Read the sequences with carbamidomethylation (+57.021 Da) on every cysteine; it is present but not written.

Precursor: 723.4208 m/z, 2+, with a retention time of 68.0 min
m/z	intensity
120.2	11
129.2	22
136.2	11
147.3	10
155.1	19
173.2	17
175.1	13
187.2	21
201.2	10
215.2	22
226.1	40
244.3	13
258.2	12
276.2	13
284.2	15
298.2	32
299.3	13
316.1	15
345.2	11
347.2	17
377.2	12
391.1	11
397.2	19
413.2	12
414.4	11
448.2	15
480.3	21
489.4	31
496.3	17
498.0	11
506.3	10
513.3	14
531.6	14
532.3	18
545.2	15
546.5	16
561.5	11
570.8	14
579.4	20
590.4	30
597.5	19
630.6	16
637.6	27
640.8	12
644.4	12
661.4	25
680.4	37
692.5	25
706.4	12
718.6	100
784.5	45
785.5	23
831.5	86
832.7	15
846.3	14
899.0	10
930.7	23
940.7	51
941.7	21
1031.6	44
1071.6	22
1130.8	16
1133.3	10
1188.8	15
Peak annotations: 718.6 (y8) | 831.5 (y9) | 1031.6 (y11) | 298.2 (b3-H2O) | 489.4 (y5) | 590.4 (y6) | 661.4 (y7) | 930.7 (y10) | 215.2 (b2) | 187.2 (a2) | 597.5 (b6-H2O) | 1130.8 (y12) | 316.1 (b3) | 832.7 (y9 isotope) | 175.1 (y1) | 644.4 (y7-NH3) | 345.2 (y3)
Potential peptides:
  TLTVTVLGATGSIGR (99%)
Monoisotopic mass: 1444.8249 Da | Share of listed intensity explained: 38% | Cleavages seen: 11 of 14 | Precursor neutral mass: 1444.827 Da

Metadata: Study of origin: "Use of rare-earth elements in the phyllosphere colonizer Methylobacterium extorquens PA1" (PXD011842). The sample under study is from Methylorubrum extorquens PA1. The sample: strain: PA1; material: bacterial cells. Digestion of the proteins employed trypsin. Fragment spectra were generated by HCD and measured on Orbitrap Fusion. MS2 resolution: low (0.5 m/z tolerance).